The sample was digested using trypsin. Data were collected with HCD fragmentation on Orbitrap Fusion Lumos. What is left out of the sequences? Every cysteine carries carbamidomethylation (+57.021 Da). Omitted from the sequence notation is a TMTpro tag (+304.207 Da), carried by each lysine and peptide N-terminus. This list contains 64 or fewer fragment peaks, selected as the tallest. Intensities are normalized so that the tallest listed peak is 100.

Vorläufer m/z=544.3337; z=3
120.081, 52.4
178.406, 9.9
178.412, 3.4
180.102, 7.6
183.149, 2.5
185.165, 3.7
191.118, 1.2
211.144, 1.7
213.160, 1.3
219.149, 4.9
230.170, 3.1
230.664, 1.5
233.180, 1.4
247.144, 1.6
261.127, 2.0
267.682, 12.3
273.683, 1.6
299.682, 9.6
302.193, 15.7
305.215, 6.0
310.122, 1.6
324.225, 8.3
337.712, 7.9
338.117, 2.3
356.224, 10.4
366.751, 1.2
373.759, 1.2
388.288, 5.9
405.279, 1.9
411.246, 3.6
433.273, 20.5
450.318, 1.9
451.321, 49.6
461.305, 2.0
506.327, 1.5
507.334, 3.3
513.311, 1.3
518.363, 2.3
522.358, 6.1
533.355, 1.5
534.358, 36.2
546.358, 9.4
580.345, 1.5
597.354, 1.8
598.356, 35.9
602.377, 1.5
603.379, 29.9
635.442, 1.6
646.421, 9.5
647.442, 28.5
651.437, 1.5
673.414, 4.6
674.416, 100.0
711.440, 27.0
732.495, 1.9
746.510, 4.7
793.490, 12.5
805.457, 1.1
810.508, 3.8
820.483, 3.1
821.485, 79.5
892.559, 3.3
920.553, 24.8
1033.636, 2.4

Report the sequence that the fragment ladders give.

For precursor m/z 544.3337 and charge 3+: neutral mass 1629.979 Da.

y ions: C-terminus first, starting mass water plus a proton (19.018):
y1 451.321: +432.303 = K(+304.21)
y2 598.356: +147.035 = M(+15.99)
y3 711.440: +113.084 = L/I
y4 810.508: +99.068 = V
Subtracting the last y ion from MH+: 820.48 = an open gap

b ladder (N-terminus first), start = proton (1.007):
b1 433.273: +432.266 = Q with the terminal +304.21
b2 546.358: +113.085 = L/I
b3 603.379: +57.021 = G
b4 674.416: +71.037 = A
b5 821.485: +147.069 = F
b6 920.553: +99.068 = V
b7 1033.636: +113.083 = L/I
The last b ion falls 579.34 short of MH+ minus water, which corresponds to a gap (could be K(+304.21) + M(+15.99), in either order)

matched_peptide = QIGAFVLM(+15.99)K; calculated_mass = 1629.977 Da. The mass differences alone cannot distinguish L from I.

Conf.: secure
Fragment matches: 674.416 -> b4; 821.485 -> b5; 120.081 -> Imm-F; 451.321 -> y1; 534.358 -> y2-CH4SO; 598.356 -> y2; 603.379 -> b3; 647.442 -> y3-CH4SO; 711.440 -> y3; 920.553 -> b6; 433.273 -> b1; 793.490 -> a5; 267.682 -> y2-CH4SO++; 356.224 -> y3++; 299.682 -> y2++; 646.421 -> a4; 546.358 -> b2; 324.225 -> y3-CH4SO++; 305.215 -> tag ion; 219.149 -> int. FV-CO; 746.510 -> y4-CH4SO; 810.508 -> y4; 185.165 -> int. VL-CO; 892.559 -> a6; 1033.636 -> b7; 518.363 -> a2; 261.127 -> int. LM(+15.99); 405.279 -> a1; 247.144 -> int. FV; 580.345 -> y2-H2O; 213.160 -> int. VL